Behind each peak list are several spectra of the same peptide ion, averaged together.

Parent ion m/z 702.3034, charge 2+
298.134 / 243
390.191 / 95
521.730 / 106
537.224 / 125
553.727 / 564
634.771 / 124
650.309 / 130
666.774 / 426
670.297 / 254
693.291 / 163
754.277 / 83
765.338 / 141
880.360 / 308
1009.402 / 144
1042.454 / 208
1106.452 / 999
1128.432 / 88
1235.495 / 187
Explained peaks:
m/z 1106.45: y9
m/z 553.73: y9²⁺
m/z 666.77: y11²⁺
m/z 880.36: y7
m/z 670.30: precursor-CH4SO²⁺
m/z 298.13: b3
m/z 1042.45: y9-CH4SO
m/z 1235.50: y10
m/z 693.29: precursor-H2O²⁺
m/z 1009.40: y8
m/z 765.34: y6
m/z 650.31: y5
m/z 537.22: y4
m/z 634.77: y11-CH4SO²⁺
m/z 521.73: y9-CH4SO²⁺
m/z 390.19: y3
m/z 1128.43: b10
m/z 754.28: b7
Putative peptide: APEPEDDIM(ox)NEK
ID confidence: confident, 99%
Modified residues: oxidation on M9; Calculated mass: 1402.5922 Da; Bond coverage: 10 of 11; Order taken from the database: E11-K12

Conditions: organism=Zea mays. Fragment ions were generated by CID.